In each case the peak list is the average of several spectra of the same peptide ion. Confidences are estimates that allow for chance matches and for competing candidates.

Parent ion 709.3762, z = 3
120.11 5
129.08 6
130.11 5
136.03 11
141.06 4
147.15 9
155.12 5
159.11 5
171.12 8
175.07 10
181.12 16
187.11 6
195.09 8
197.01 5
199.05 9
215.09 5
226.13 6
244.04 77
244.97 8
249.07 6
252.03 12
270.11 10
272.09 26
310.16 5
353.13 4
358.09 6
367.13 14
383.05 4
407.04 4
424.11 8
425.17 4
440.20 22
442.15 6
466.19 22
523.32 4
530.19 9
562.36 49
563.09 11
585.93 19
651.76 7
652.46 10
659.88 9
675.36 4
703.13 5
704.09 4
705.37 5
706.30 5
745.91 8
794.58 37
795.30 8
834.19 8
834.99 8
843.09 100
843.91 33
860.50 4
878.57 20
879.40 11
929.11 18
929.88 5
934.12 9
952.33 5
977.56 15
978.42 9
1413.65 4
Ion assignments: y1 +R at 175.07 | y2 +P at 272.09 | y8 at 952.33 | y11^2 +PLR at 659.88 | y11^3 at 440.20 | y13^2 +AT at 745.91 | y14^2 +P at 794.58 | y14^3 at 530.19 | y15^2 +P at 843.09 | y15^3 at 562.36 | y16^2 +A at 878.57 | y16^3 at 585.93 | y17^2 +T at 929.11 | y18^2 +P at 977.56 | b3 +ATP at 270.11 | b5 +TA at 442.15 | y3-H2O at 383.05 | y15-H2O^2 at 834.19 | b2-H2O at 155.12 | b3-H2O at 252.03 | b4-H2O at 353.13 | b5-H2O at 424.11 | y18^3 or y6-NH3 at 652.46 | immonium W at 159.11
ID: ATPTAPPATPLRPWGPNEPR, high, 99%
Modifications: none
Elemental formula: C96H148N28O27
Monoisotopic mass: 2125.1069 Da
Matched intensity: 52%
Cleavages seen: 10 of 19
Species: Zea mays
Order not shown by the fragments: A1-T2, A8-T9, P10-R12, P13-E18

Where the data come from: Sample source (organism): Zea mays. The peptide ions were fragmented by HCD. Fragment masses are of low resolution, good to about 0.5 m/z.